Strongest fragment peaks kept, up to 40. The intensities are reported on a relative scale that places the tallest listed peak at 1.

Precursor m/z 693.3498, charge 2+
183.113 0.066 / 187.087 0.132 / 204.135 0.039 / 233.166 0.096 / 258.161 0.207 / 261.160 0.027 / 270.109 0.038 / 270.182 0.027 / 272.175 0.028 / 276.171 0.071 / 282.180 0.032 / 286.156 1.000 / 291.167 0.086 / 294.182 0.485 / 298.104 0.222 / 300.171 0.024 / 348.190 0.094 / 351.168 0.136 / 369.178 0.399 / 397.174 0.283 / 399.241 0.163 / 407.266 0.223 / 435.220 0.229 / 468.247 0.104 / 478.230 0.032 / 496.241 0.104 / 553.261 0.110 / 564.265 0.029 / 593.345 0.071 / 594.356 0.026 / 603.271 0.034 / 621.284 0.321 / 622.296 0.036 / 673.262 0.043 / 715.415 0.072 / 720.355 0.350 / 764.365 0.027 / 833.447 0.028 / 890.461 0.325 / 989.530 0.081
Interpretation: (pyro)-QGEVVGIVGESGSGK - 0.99
Mods: cyclisation to pyroglutamate on the N-terminus
Elemental formula: C58H96N16O23
Neutral mass: 1384.685 Da
Stretches of unproven order: Q1-E3, G14-K15
What each peak is: 204.135 = y2; 270.109 = a3; 270.182 = int(VGI); 291.167 = y3; 298.104 = b3; 348.190 = y4; 369.178 = a4; 397.174 = b4; 435.220 = y5; 468.247 = a5; 478.230 = b5-H2O; 496.241 = b5; 553.261 = b6; 564.265 = y6; 603.271 = y7-H2O; 621.284 = y7; 720.355 = y8; 833.447 = y9; 890.461 = y10; 989.530 = y11

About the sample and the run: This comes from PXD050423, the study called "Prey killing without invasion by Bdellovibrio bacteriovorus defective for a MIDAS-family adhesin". Sample details: organism: Escherichia coli prey with Bdellovibrio bacteriovorus predator; strain: B. bacteriovorus HD100 Δbd0875 on E. coli S17-1; material: empty bdelloplasts enriched by Percoll gradient; genotype: predator deletion of bd0875 (MIDAS adhesin). The protease used was trypsin. Note that the data were acquired on Q Exactive with HCD fragmentation.